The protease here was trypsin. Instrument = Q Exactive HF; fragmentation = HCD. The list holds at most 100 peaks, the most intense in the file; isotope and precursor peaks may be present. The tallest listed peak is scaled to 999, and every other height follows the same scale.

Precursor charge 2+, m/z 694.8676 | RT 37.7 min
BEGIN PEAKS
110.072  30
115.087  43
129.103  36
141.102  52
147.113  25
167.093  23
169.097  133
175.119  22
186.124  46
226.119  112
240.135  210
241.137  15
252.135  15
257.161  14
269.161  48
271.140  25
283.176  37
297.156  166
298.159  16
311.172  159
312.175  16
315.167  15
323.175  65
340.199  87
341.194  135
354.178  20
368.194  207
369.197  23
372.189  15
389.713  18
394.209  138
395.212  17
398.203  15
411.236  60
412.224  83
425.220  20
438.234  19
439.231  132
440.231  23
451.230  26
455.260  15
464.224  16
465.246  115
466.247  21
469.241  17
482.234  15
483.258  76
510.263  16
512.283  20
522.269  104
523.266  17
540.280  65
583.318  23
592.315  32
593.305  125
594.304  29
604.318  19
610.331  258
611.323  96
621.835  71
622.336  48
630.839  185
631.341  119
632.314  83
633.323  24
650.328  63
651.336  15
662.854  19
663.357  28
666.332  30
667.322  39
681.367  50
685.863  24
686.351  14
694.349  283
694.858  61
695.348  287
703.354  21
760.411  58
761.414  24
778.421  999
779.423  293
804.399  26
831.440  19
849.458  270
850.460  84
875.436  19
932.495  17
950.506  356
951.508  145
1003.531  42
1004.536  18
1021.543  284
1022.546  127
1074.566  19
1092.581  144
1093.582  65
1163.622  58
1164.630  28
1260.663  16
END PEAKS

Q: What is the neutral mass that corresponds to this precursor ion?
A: Result 1387.721 Da; calc: (m/z − 1.00728) × 2.

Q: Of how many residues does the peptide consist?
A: The peptide has 15 residues.

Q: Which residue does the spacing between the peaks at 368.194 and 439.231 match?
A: The residue mass of alanine (A) is 71.037, which matches the gap of 71.037.

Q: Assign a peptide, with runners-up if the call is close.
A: GAPAAATAPAPTAH[Carbamidomethyl]K 90%

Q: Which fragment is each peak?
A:
* 147.113 = y1
* 341.194 = y2
* 610.331 = y5
* 681.367 = y6
* 778.421 = y7
* 389.713 = y7++
* 849.458 = y8
* 950.506 = y9
* 1021.543 = y10
* 1092.581 = y11
* 1163.622 = y12
* 1260.663 = y13
* 630.839 = y13++
* 226.119 = b3
* 297.156 = b4
* 368.194 = b5
* 439.231 = b6
* 540.280 = b7
* 129.103 = y1-H2O
* 592.315 = y5-H2O
* 663.357 = y6-H2O
* 760.411 = y7-H2O
* 831.440 = y8-H2O
* 932.495 = y9-H2O
* 1003.531 = y10-H2O
* 1074.566 = y11-H2O
* 621.835 = y13-H2O++
* 522.269 = b7-H2O
* 593.305 = b8-H2O
* 269.161 = a4
* 340.199 = a5
* 411.236 = a6
* 512.283 = a7
* 685.863 = precursor-H2O++
* 686.351 = precursor-NH3++
* 141.102 = AP-CO internal
* 169.097 = AP internal
* 240.135 = APA internal
* 311.172 = APAA internal
* 315.167 = AAAT internal
* 438.234 = PAPTA internal
* 464.224 = PTAH[Carbamidomethyl] internal
* 483.258 = PAAATA internal
* 632.314 = PAPTAH[Carbamidomethyl] internal
* 110.072 = Imm-H
* 241.137 = APA internal iso1
* 298.159 = b4 iso1
* 312.175 = APAA internal iso1
* 369.197 = b5 iso1
* 440.231 = b6 iso1
* 594.304 = b8-H2O iso1
* 622.336 = y13-H2O++ iso1
* 631.341 = y13++ iso1
* 633.323 = PAPTAH[Carbamidomethyl] internal iso1
* 761.414 = y7-H2O iso1
* 779.423 = y7 iso1
* 850.460 = y8 iso1
* 951.508 = y9 iso1
* 1004.536 = y10-H2O iso1
* 1022.546 = y10 iso1
* 1093.582 = y11 iso1
* 1164.630 = y12 iso1

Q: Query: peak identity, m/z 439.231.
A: What appears at m/z 439.231 is b6, namely the first 6 residues (GAPAAA), charge 1+.

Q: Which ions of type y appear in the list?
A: y1, y2, y5, y6, y7, y8, y9, y10, y11, y12 and y13.